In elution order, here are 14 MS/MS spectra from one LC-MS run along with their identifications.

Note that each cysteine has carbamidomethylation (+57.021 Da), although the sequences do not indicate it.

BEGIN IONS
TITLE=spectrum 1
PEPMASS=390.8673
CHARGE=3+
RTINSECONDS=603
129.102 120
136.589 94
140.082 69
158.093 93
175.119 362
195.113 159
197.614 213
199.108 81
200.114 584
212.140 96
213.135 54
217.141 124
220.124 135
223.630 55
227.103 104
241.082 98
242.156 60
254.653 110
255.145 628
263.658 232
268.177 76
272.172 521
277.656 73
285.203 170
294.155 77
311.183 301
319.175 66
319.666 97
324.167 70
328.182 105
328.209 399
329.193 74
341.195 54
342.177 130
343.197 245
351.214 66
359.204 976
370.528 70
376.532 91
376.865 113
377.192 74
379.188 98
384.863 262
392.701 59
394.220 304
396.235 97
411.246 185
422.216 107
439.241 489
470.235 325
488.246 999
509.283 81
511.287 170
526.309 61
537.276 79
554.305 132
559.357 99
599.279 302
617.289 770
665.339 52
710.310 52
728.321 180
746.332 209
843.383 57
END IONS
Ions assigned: 136.589 (y(2)^2+); 158.093 (y(1)-17); 175.119 (y(1)); 199.108 (int. PE-28); 200.114 (b(1)); 213.135 (b(3)^2+); 227.103 (int. PE); 255.145 (y(2)-17); 272.172 (y(2)); 277.656 (b(4)^2+); 311.183 (b(2)-17); 328.209 (b(2)); 341.195 (y(3)-18); 342.177 (b(5)^2+); 359.204 (y(3)); 384.863 (prec-18^3+); 470.235 (y(4)-18); 488.246 (y(4)); 526.309 (a(4)); 537.276 (b(4)-17); 554.305 (b(4)); 599.279 (y(5)-18); 617.289 (y(5)); 665.339 (b(5)-18); 728.321 (y(6)-18); 746.332 (y(6)); 843.383 (y(7))
Top hit: [Carbamyl]-RKPEEESPR
P(correct): 99%
Share of listed intensity explained: 63% | Source protein: Nuclear autoantigenic sperm protein (NASP, P49321)

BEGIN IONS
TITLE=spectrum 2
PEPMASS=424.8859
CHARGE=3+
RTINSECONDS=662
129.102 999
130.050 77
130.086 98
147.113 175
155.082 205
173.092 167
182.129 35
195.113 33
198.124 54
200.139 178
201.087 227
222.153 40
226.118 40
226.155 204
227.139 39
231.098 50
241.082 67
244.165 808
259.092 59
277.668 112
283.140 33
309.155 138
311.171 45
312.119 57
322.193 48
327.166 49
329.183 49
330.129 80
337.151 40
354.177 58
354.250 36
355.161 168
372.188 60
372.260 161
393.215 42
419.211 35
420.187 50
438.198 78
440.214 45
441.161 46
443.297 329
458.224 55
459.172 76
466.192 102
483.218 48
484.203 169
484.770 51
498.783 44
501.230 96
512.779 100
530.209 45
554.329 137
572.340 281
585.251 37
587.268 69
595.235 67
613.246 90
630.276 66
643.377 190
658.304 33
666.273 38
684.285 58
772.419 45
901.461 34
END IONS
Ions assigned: 129.102 (y(1)-18); 130.086 (y(1)-17); 147.113 (y(1)); 173.092 (int. AE-28); 200.139 (int. AK); 201.087 (int. AE); 222.153 (y(4)^2+); 226.118 (b(2)-17); 226.155 (y(2)-18); 227.139 (y(2)-17); 231.098 (int. EE-28); 241.082 (int. EE-18); 244.165 (y(2)); 259.092 (int. EE); 277.668 (y(5)-18^2+); 311.171 (int. EAK-18); 312.119 (int. AEE-18); 322.193 (y(6)^2+); 329.183 (int. EAK); 330.129 (int. AEE); 354.177 (b(3)-18); 354.250 (y(3)-18); 355.161 (b(3)-17); 372.188 (b(3)); 372.260 (y(3)); 419.211 (prec-17^3+); 443.297 (y(4)); 459.172 (int. AEEE); 483.218 (b(4)-18); 484.203 (b(4)-17); 501.230 (b(4)); 554.329 (y(5)-18); 572.340 (y(5)); 613.246 (b(5)-17); 630.276 (b(5)); 643.377 (y(6)); 684.285 (b(6)-17); 772.419 (y(7)); 901.461 (y(8))
Top hit: [Carbamyl]-KAEEEAEAKPK
P(correct): 99%
Share of listed intensity explained: 78% | Source protein: Probable ATP-dependent RNA helicase DDX23 (DDX23, Q9BUQ8)

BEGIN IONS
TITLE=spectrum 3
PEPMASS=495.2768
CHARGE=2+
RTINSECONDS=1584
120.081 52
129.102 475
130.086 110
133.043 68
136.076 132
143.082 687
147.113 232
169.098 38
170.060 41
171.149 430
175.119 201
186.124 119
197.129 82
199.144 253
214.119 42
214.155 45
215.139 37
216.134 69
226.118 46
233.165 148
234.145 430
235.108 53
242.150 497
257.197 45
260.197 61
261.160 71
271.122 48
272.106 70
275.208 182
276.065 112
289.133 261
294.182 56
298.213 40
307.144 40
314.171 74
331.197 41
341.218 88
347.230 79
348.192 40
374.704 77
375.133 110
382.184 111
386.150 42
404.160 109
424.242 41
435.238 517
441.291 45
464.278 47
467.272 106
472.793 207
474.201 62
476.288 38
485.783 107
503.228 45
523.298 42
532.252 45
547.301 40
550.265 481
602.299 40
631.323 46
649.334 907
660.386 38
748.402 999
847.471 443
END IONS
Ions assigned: 129.102 (y(1)-18); 130.086 (y(1)-17); 133.043 (Imm-C(cam)); 143.082 (b(1)); 147.113 (y(1)); 171.149 (int. VV-28); 199.144 (int. VV); 214.155 (a(2)); 242.150 (b(2)); 257.197 (y(2)-18); 275.208 (y(2)); 276.065 (int. DC); 289.133 (int. CK); 298.213 (int. VVV); 314.171 (int. VVD); 341.218 (b(3)); 374.704 (y(6)^2+); 375.133 (int. VDC); 404.160 (int. DCK); 424.242 (y(7)^2+); 435.238 (y(3)); 474.201 (int. VVDC); 503.228 (int. VDCK); 532.252 (y(4)-18); 550.265 (y(4)); 631.323 (y(5)-18); 649.334 (y(5)); 748.402 (y(6)); 847.471 (y(7))
Top hit: [Carbamyl]-VVVVDCKK
P(correct): 99%
Share of listed intensity explained: 72% | Source protein: Mitochondrial import inner membrane translocase subunit TIM50 (TIMM50, Q3ZCQ8)

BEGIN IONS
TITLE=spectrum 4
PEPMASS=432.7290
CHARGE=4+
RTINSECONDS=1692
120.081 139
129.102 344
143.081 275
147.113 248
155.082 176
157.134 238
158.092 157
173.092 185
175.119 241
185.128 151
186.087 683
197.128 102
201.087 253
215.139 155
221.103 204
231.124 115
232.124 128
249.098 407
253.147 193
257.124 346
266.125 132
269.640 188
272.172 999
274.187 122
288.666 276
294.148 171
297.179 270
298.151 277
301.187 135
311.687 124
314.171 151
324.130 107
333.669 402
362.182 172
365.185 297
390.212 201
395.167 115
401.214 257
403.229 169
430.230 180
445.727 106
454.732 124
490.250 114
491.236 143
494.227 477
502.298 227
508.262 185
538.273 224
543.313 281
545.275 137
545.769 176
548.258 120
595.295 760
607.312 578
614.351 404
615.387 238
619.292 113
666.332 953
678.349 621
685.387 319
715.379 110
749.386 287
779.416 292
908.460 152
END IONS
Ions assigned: 158.092 (y(1)-17); 175.119 (y(1)); 266.125 (int. AGH); 269.640 (y(4)^2+); 272.172 (y(2)); 298.151 (y(5)^2+); 314.171 (int. AEI); 324.130 (int. GHE); 333.669 (y(6)^2+); 390.212 (y(7)^2+); 395.167 (int. AGHE); 401.214 (y(3)); 445.727 (y(8)-18^2+); 454.732 (y(8)^2+); 490.250 (y(9)^2+); 491.236 (b(4)-17); 508.262 (b(4)); 538.273 (y(4)); 545.275 (y(10)-18^2+); 545.769 (y(10)-17^2+); 595.295 (y(5)); 666.332 (y(6)); 779.416 (y(7)); 908.460 (y(8))
Top hit: [Carbamyl]-KHQALQAEIAGHEPR
P(correct): 99%
Share of listed intensity explained: 40% | Source protein: Spectrin alpha chain, non-erythrocytic 1 (SPTAN1, Q13813)

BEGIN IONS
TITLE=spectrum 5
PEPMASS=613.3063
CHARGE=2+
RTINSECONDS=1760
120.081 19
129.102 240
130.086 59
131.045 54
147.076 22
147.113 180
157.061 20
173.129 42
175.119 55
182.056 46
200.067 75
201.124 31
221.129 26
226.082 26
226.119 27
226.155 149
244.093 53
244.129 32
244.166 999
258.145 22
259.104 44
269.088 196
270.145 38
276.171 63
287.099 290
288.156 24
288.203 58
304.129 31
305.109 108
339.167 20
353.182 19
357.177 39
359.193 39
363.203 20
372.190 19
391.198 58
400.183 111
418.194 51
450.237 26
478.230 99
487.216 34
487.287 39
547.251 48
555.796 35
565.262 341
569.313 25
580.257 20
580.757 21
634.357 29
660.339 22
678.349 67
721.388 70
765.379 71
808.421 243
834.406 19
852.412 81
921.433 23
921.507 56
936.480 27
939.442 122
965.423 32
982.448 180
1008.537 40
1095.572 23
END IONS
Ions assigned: 120.081 (Imm-F); 129.102 (y(1)-18); 130.086 (y(1)-17); 131.045 (b(1)); 147.113 (y(1)); 173.129 (int. SI-28); 200.067 (b(2)-18); 201.124 (int. SI); 226.155 (y(2)-18); 244.129 (int. KD); 244.166 (y(2)); 270.145 (int. SSI-18); 276.171 (int. FK); 287.099 (b(3)-18); 288.156 (int. SSI); 305.109 (b(3)); 359.193 (y(3)); 363.203 (int. SFK); 391.198 (int. FKD); 400.183 (b(4)-18); 418.194 (b(4)); 450.237 (int. SSFK); 478.230 (int. SFKD); 487.216 (b(5)-18); 487.287 (y(4)); 634.357 (y(5)); 721.388 (y(6)); 808.421 (y(7)); 921.507 (y(8)); 965.423 (b(9)-17); 982.448 (b(9)); 1008.537 (y(9)); 1095.572 (y(10))
Top hit: [Carbamyl]-SSSISSFKDPK
P(correct): 99%
Share of listed intensity explained: 68% | Source protein: Plastin-2 (LCP1, P13796)

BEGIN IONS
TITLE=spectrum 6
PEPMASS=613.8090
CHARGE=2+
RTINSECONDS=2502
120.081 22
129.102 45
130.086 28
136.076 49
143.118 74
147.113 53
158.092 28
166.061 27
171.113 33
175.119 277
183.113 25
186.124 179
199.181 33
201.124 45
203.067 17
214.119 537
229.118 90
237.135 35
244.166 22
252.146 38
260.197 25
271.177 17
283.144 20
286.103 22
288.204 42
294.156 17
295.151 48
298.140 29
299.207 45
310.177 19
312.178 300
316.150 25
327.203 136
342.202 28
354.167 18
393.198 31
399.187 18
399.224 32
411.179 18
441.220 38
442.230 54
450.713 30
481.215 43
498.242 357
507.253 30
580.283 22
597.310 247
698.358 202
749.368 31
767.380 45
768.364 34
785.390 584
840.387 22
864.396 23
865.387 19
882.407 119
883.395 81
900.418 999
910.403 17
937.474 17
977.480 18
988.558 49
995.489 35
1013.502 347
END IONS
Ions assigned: 158.092 (y(1)-17); 175.119 (y(1)); 183.113 (int. TV-18); 186.124 (a(2)); 201.124 (int. TV); 203.067 (int. DS); 214.119 (b(2)); 229.118 (int. ID); 295.151 (y(2)-17); 298.140 (int. IDS-18); 299.207 (a(3)); 312.178 (y(2)); 316.150 (int. IDS); 327.203 (b(3)); 342.202 (int. IID); 393.198 (y(7)^2+); 441.220 (y(3)); 442.230 (b(4)); 450.713 (y(8)^2+); 481.215 (y(4)-17); 498.242 (y(4)); 507.253 (y(9)^2+); 580.283 (y(5)-17); 597.310 (y(5)); 698.358 (y(6)); 767.380 (y(7)-18); 768.364 (y(7)-17); 785.390 (y(7)); 882.407 (y(8)-18); 883.395 (y(8)-17); 900.418 (y(8)); 995.489 (y(9)-18); 1013.502 (y(9))
Top hit: [Carbamyl]-GIIDSTVGEHR
P(correct): 99%
Share of listed intensity explained: 85% | Source protein: Plasma membrane calcium-transporting ATPase 4 (ATP2B4, P23634)

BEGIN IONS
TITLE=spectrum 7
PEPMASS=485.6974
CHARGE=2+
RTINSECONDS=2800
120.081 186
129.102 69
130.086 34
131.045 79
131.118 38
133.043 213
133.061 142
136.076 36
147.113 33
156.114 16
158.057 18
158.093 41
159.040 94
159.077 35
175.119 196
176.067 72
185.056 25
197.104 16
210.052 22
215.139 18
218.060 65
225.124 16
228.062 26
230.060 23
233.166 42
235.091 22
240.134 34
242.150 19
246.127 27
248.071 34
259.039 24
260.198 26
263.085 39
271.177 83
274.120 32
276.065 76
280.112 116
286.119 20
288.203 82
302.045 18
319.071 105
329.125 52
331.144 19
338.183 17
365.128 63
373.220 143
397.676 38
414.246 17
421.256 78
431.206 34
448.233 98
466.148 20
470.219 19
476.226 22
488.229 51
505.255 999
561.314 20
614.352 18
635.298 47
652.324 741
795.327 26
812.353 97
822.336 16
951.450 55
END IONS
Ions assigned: 120.081 (Imm-F); 131.045 (a(1)); 133.043 (Imm-C(cam)); 158.093 (y(1)-17); 159.040 (b(1)); 175.119 (y(1)); 218.060 (int. GC); 246.127 (int. CL-28); 271.177 (y(2)-17); 274.120 (int. CL); 288.203 (y(2)); 319.071 (b(2)); 331.144 (int. GCL); 365.128 (int. CFG); 431.206 (y(3)-17); 448.233 (y(3)); 488.229 (y(4)-17); 505.255 (y(4)); 635.298 (y(5)-17); 652.324 (y(5)); 795.327 (y(6)-17); 812.353 (y(6))
Top hit: [Carbamyl]-DCFGCLR
P(correct): 99%
Share of listed intensity explained: 68% | Source protein: Barrier-to-autointegration factor (BANF1, O75531)

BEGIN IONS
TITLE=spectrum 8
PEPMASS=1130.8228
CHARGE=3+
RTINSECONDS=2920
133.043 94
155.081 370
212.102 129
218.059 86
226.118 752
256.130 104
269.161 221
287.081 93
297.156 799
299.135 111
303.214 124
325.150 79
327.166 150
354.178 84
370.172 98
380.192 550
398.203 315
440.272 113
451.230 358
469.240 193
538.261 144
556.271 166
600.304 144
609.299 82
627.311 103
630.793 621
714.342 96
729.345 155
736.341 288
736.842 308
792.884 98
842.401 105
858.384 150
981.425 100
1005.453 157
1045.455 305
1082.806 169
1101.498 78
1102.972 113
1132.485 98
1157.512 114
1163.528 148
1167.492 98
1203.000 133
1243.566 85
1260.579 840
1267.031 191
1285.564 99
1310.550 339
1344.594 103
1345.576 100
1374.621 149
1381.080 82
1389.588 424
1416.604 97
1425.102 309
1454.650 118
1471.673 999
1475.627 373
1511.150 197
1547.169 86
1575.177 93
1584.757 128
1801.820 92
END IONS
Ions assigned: 133.043 (Imm-C(cam)); 155.081 (int. PG); 212.102 (int. PN); 218.059 (int. CG); 226.118 (int. PGA); 256.130 (int. PGT); 297.156 (int. PGAA); 299.135 (b(3)); 303.214 (y(2)); 370.172 (b(4)); 398.203 (int. PGAAT); 440.272 (y(3)); 469.240 (int. PGAATA); 600.304 (y(4)); 630.793 (y(10)^2+); 729.345 (y(5)); 736.341 (y(12)^2+); 736.842 (y(12)^2+ isotope); 792.884 (y(13)^2+); 981.425 (y(16)^2+); 1005.453 (y(7)); 1045.455 (y(18)^2+); 1082.806 (y(32)^3+); 1102.972 (y(19)^2+); 1163.528 (y(9)); 1167.492 (y(20)^2+); 1203.000 (y(21)^2+); 1260.579 (y(10)); 1267.031 (y(23)^2+); 1310.550 (y(24)^2+); 1374.621 (y(11)); 1381.080 (y(26)-17^2+); 1389.588 (y(26)^2+); 1416.604 (y(27)-17^2+); 1425.102 (y(27)^2+); 1454.650 (y(12)-17); 1471.673 (y(12)); 1475.627 (y(28)^2+); 1511.150 (y(29)^2+); 1575.177 (y(31)^2+); 1584.757 (y(13)); 1801.820 (y(15))
Top hit: [Carbamyl]-TPGAATASASGAAEDGACGCLPNPGTFEECHRK
P(correct): 99%
Share of listed intensity explained: 77% | Source protein: Mitochondrial import receptor subunit TOM40 homolog (TOMM40, O96008)

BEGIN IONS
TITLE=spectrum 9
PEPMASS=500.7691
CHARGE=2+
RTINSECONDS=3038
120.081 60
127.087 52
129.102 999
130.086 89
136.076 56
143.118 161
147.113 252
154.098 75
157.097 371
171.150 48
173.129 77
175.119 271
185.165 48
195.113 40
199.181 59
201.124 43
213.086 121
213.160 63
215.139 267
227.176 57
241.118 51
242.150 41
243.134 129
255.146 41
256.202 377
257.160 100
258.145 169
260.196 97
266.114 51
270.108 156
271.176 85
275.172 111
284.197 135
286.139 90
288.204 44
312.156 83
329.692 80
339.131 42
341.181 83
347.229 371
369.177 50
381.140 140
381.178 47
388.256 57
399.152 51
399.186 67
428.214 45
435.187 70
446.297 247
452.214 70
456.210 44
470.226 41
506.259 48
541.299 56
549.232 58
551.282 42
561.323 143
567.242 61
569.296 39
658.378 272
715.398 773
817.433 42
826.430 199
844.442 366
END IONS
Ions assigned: 129.102 (a(1)); 130.086 (y(1)-17); 147.113 (y(1)); 157.097 (b(1)); 173.129 (int. SL-28); 201.124 (int. SL); 213.086 (int. PD); 215.139 (y(4)-17^2+); 258.145 (a(2)); 260.196 (y(2)); 270.108 (int. GPD); 286.139 (b(2)); 312.156 (int. PDV); 329.692 (y(6)^2+); 347.229 (y(3)); 369.177 (int. GPDV); 399.152 (int. EGPD); 399.186 (int. PDVS); 446.297 (y(4)); 561.323 (y(5)); 658.378 (y(6)); 715.398 (y(7)); 826.430 (y(8)-18); 844.442 (y(8))
Top hit: [Carbamyl]-LEGPDVSLK
P(correct): 99%
Share of listed intensity explained: 63% | Source protein: Neuroblast differentiation-associated protein AHNAK (AHNAK, Q09666)

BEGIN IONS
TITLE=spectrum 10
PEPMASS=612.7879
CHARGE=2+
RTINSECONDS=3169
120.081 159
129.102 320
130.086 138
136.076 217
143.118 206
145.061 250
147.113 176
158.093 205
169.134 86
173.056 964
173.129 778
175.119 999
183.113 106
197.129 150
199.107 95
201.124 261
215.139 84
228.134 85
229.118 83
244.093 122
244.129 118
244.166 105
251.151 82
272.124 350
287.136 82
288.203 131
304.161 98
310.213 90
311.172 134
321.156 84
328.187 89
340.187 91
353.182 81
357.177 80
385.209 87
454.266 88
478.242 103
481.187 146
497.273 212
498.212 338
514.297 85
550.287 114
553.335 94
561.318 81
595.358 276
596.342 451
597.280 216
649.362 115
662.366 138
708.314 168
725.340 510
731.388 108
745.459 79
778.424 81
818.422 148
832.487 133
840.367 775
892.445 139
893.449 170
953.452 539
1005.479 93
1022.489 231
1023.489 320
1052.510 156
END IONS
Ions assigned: 136.076 (Imm-Y); 145.061 (a(1)); 158.093 (y(1)-17); 173.056 (b(1)); 175.119 (y(1)); 201.124 (int. LD-28); 228.134 (int. QV); 229.118 (int. LD); 244.093 (int. DQ); 244.129 (a(2)); 272.124 (b(2)); 321.156 (y(2)-17); 328.187 (int. VLD); 357.177 (int. LDQ); 385.209 (b(3)); 481.187 (y(3)-17); 498.212 (y(3)); 597.280 (y(4)); 708.314 (y(5)-17); 725.340 (y(5)); 840.367 (y(6)); 953.452 (y(7))
Top hit: [Carbamyl]-EVLDQVCYR
P(correct): 99%
Share of listed intensity explained: 50% | Source protein: Splicing factor 3A subunit 1 (SF3A1, Q15459)

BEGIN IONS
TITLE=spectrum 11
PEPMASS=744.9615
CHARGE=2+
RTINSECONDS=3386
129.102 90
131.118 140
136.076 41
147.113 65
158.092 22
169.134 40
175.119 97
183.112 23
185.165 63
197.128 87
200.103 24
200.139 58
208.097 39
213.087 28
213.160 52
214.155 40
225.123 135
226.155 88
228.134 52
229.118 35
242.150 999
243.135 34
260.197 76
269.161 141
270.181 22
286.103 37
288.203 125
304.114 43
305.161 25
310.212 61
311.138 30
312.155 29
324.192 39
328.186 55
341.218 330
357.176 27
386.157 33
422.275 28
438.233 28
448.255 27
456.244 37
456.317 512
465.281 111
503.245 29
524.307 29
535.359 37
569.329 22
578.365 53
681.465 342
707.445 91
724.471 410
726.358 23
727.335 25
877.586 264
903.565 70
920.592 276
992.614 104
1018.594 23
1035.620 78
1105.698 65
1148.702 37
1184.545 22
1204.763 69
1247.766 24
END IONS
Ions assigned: 129.102 (y(1)-18); 147.113 (y(1)); 169.134 (int. PV-28); 185.165 (int. VL-28); 197.128 (int. PV); 200.139 (int. QV-28); 213.087 (int. DP); 213.160 (int. VL); 214.155 (a(2)); 225.123 (b(2)-17); 228.134 (int. QV); 229.118 (int. LD); 242.150 (b(2)); 260.197 (y(2)); 269.161 (int. PK[Carbamyl]); 310.212 (int. PVI); 312.155 (int. DPV); 324.192 (b(3)-17); 328.186 (int. VLD); 341.218 (b(3)); 456.244 (int. QVLD); 456.317 (y(4)); 465.281 (int. PVPK[Carbamyl]); 569.329 (b(5)); 578.365 (int. PK[Carbamyl]PVI); 707.445 (y(6)-17); 724.471 (y(6)); 903.565 (y(8)-17); 920.592 (y(8)); 1018.594 (y(9)-17); 1035.620 (y(9)); 1148.702 (y(10)); 1247.766 (y(11))
Top hit: LQVLDPVPK[Carbamyl]PVIK
P(correct): 99%
Share of listed intensity explained: 68% | Source protein: CD48 antigen (CD48, P09326)

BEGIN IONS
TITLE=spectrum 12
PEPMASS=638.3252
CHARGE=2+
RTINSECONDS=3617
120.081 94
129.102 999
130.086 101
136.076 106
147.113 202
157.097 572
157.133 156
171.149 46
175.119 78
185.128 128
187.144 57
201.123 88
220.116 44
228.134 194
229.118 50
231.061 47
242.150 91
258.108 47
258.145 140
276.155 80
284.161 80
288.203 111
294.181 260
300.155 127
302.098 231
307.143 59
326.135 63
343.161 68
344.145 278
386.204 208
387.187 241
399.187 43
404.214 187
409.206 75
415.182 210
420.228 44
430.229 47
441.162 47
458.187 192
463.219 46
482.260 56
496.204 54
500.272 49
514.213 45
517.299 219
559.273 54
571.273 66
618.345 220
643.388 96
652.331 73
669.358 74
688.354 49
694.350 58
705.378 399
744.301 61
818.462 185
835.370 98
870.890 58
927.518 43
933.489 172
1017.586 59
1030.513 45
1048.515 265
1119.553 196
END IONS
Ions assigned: 129.102 (a(1)); 130.086 (y(1)-17); 147.113 (y(1)); 157.097 (b(1)); 201.123 (int. LS); 228.134 (b(2)); 229.118 (int. DL); 231.061 (int. DD); 242.150 (int. LQ); 258.108 (int. QE); 258.145 (y(2)-18); 276.155 (y(2)); 302.098 (int. ADD); 343.161 (b(3)); 344.145 (int. DDL); 386.204 (y(3)-18); 387.187 (y(3)-17); 404.214 (y(3)); 415.182 (int. ADDL); 430.229 (int. STLQ); 458.187 (b(4)); 500.272 (y(4)-17); 517.299 (y(4)); 571.273 (b(5)); 618.345 (y(5)); 688.354 (y(6)-17); 705.378 (y(6)); 818.462 (y(7)); 933.489 (y(8)); 1030.513 (y(9)-18); 1048.515 (y(9)); 1119.553 (y(10))
Top hit: [Carbamyl]-LADDLSTLQEK
P(correct): 99%
Share of listed intensity explained: 71% | Source protein: Nuclear mitotic apparatus protein 1 (NUMA1, Q14980)

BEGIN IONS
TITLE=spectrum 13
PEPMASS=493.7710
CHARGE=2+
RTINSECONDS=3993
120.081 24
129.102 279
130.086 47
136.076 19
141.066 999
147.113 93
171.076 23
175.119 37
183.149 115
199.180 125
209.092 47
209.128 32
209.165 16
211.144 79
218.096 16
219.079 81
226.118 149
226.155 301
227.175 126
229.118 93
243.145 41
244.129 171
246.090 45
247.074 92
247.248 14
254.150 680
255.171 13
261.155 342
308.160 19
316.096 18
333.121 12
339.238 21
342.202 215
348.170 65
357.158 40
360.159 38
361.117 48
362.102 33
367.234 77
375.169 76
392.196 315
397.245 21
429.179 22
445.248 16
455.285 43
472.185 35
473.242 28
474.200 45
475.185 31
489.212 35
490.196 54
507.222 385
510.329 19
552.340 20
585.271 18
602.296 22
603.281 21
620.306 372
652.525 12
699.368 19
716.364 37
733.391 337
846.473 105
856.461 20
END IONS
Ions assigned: 129.102 (y(1)-18); 130.086 (y(1)-17); 141.066 (b(1)); 147.113 (y(1)); 199.180 (int. LL-28); 218.096 (int. MN-28); 219.079 (int. DM-28); 226.155 (a(2)); 227.175 (int. LL); 229.118 (int. ID); 243.145 (y(2)-18); 244.129 (y(2)-17); 246.090 (int. MN); 247.074 (int. DM); 254.150 (b(2)); 261.155 (y(2)); 339.238 (a(3)); 342.202 (int. LID); 360.159 (int. IDM); 361.117 (int. DMN); 367.234 (b(3)); 375.169 (y(3)-17); 392.196 (y(3)); 455.285 (int. LLID); 473.242 (int. LIDM); 474.200 (int. IDMN); 489.212 (y(4)-18); 490.196 (y(4)-17); 507.222 (y(4)); 602.296 (y(5)-18); 603.281 (y(5)-17); 620.306 (y(5)); 716.364 (y(6)-17); 733.391 (y(6)); 846.473 (y(7))
Top hit: [Carbamyl]-PLLIDMNK
P(correct): 99%
Share of listed intensity explained: 85% | Source protein: Plectin (PLEC, Q15149)

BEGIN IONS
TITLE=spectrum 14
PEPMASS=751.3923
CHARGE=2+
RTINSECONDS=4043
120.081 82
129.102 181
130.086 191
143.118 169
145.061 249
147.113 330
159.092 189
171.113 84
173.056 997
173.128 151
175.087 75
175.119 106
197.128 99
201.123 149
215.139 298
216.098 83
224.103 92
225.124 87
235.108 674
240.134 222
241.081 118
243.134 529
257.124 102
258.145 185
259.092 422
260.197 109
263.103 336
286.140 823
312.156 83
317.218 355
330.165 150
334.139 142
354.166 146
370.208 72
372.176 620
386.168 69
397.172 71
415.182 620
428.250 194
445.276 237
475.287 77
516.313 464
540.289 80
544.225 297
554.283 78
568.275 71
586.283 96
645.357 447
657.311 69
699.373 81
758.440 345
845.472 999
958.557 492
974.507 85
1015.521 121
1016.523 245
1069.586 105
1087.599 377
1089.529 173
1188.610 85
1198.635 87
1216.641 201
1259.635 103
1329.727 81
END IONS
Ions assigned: 129.102 (y(1)-18); 130.086 (y(1)-17); 143.118 (int. GI-28); 145.061 (a(1)); 147.113 (y(1)); 171.113 (int. GI); 173.056 (b(1)); 173.128 (int. LS-28); 201.123 (int. LS); 215.139 (int. LE-28); 225.124 (int. LE-18); 241.081 (int. EE-18); 243.134 (int. LE); 257.124 (int. AQG); 258.145 (a(2)); 259.092 (int. EE); 260.197 (y(2)); 286.140 (b(2)); 312.156 (int. ELS-18); 317.218 (y(3)); 330.165 (int. ELS); 354.166 (int. LEE-18); 370.208 (int. AQGI); 372.176 (int. LEE); 386.168 (int. EAQG); 397.172 (b(3)-18); 415.182 (b(3)); 428.250 (y(4)-17); 445.276 (y(4)); 516.313 (y(5)); 544.225 (b(4)); 645.357 (y(6)); 657.311 (b(5)); 758.440 (y(7)); 845.472 (y(8)); 958.557 (y(9)); 1069.586 (y(10)-18); 1087.599 (y(10)); 1198.635 (y(11)-18); 1216.641 (y(11)); 1329.727 (y(12))
Top hit: [Carbamyl]-ELEELSLEAQGIK
P(correct): 99%
Share of listed intensity explained: 78% | Source protein: Eukaryotic translation initiation factor 5B (EIF5B, O60841)

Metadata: organism=Homo sapiens. The sample: clinical group: histologically normal; time: adult; material: CD4+ T cells; extract: basic reversed-phase peptide fractionation; method: basic reversed-phase fractionation, LTQ Orbitrap Elite; fraction: 18. Digestion was done with trypsin. Spectra were acquired by HCD fragmentation.